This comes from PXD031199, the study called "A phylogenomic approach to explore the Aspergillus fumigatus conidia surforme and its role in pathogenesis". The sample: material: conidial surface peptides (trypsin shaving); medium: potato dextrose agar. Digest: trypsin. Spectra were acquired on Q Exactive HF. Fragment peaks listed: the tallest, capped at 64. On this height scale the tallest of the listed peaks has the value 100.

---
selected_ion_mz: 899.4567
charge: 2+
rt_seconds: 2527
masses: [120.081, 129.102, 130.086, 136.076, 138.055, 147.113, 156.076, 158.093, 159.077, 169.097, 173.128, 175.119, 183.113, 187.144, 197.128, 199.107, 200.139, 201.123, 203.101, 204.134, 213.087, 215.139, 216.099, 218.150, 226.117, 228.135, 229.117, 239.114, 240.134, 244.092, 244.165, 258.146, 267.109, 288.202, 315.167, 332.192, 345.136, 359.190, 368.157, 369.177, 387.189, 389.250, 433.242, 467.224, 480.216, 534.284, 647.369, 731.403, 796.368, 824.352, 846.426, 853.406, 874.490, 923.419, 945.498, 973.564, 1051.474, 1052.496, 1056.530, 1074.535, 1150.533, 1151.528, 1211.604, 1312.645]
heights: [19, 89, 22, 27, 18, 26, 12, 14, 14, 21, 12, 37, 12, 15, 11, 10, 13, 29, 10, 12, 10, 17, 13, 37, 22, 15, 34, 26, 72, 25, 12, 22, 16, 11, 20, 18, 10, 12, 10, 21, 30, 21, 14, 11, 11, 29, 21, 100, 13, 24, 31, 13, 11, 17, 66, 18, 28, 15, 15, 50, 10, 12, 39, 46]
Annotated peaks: y(1) +R = 175.119, y(2) +L = 288.202, y(3) +T = 389.250, y(7) = 731.403, y(8) +D = 846.426, y(9) +V = 945.498, y(10) +E = 1074.535, y(11) +H = 1211.604, y(12) +T = 1312.645, b(2) +GT = 159.077, b(3) +V = 258.146, b(4) +E = 387.189, b(8) = 853.406, y(1)-NH3 = 158.093, y(10)-H2O = 1056.530, b(3)-H2O = 240.134, b(4)-H2O = 369.177, a(4) = 359.190, internal TV-CO = 173.128, internal TV-H2O = 183.113, internal TL-CO = 187.144, internal TL-H2O = 197.128, internal TV = 201.123, internal TL = 215.139, internal VE = 229.117, internal TH = 239.114, internal HE = 267.109, internal THE = 368.157, internal EVTH = 467.224
Likeliest peptide: GTVEVTHEVDGGVETLR
Match confidence: confident
Also possible: none
Mods: none
Molecular formula: C75H124N22O29
Mass error: +4.7 ppm
Precursor neutral mass: 1796.899 Da
Looks chimeric with: GDATNLDHVQVLTTNAK, charge 2, m/z 898.96; its peaks: y(1) = 147.113, y(2) = 218.150, b(3) = 244.092, y(3) = 332.192, y(4) = 433.242, y(5) = 534.284, y(6) = 647.369, b(8) = 824.352, b(9) = 923.419, y(9) = 973.564, b(10) = 1051.474